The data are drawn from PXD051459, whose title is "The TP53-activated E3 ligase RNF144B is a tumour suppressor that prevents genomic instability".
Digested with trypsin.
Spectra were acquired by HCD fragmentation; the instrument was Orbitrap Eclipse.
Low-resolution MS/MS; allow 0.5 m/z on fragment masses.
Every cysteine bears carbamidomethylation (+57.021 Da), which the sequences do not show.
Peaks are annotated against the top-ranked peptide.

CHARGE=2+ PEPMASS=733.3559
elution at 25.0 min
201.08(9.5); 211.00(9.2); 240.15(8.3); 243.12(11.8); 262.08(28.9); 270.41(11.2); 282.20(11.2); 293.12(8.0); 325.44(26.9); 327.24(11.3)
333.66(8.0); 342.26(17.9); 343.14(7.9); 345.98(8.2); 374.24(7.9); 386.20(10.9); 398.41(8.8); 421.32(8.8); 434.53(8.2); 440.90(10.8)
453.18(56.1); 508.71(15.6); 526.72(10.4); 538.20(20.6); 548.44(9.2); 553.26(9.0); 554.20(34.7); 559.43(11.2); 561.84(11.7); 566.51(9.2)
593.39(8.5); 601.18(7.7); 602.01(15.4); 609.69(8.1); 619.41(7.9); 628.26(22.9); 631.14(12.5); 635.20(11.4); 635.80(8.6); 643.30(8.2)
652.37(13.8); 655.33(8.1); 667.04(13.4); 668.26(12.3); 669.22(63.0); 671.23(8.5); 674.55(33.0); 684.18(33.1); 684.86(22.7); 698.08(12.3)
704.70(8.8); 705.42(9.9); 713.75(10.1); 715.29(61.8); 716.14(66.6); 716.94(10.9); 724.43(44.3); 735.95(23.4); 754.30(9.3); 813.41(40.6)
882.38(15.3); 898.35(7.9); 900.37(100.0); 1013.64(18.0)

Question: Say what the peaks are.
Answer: 211.00 [b2], 262.08 [y2], 453.18 [b4], 538.20 [a5], 619.41 [y12-H2O++], 628.26 [y12++], 635.20 [b6-H2O], 724.43 [p-H2O++], 813.41 [y8], 882.38 [y9-H2O], 900.37 [y9]

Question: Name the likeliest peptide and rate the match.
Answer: (-17.03)-QVNQISGAHNTADK - very strong, 99%

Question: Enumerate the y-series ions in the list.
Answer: y2, y8, y9 and y12.

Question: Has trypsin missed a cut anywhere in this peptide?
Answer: Zero missed sites.

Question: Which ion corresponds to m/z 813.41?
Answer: The peak at m/z 813.41 is assigned to y8, which represents the last 8 residues (GAHNTADK), charge 1+.

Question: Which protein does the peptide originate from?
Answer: Denticleless protein homolog (Dtl, Q3TLR7), residues 181 to 194.